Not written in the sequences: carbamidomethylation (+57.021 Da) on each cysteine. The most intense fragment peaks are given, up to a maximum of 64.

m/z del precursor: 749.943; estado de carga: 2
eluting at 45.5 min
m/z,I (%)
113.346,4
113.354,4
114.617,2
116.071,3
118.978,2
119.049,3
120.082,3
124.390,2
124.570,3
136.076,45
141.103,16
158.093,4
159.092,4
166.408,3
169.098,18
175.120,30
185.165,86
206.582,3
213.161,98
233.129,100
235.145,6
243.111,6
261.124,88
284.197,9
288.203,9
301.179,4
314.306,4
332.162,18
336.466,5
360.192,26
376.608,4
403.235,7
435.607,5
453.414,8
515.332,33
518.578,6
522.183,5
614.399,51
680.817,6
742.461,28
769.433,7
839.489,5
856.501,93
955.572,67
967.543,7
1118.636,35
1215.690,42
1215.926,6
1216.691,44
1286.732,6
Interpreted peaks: 175.12 -> y1 +R; 288.20 -> y2 +I; 515.33 -> y4 +NL; 614.40 -> y5 +V; 742.46 -> y6 +Q; 856.50 -> y7 +N; 955.57 -> y8 +V; 1118.64 -> y9 +Y; 1215.69 -> y10 +P; 1286.73 -> y11 +A; 213.16 -> b2 +VL; 284.20 -> b3 +A; 158.09 -> y1-NH3; 185.17 -> a2; 141.10 -> internal-AP-CO; 169.10 -> internal-AP; 233.13 -> internal-PY-CO; 243.11 -> internal-NQ; 261.12 -> internal-PY; 332.16 -> internal-APY; 360.19 -> internal-PYV; 136.08 -> imm(Y); 1216.69 -> y10 isotope
Possible sequences: {"VLAPYVNQVNLIR": "very strong, 99%"}
Intensity explained: 89%
Bond coverage: 10 of 12
Protein's organism: Homo sapiens
Measured neutral mass: 1497.871 Da
Stretches of unproven order: V1-L2, N10-L11

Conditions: In terms of species, the sample is from Homo sapiens. Tandem mass spectra were obtained by HCD.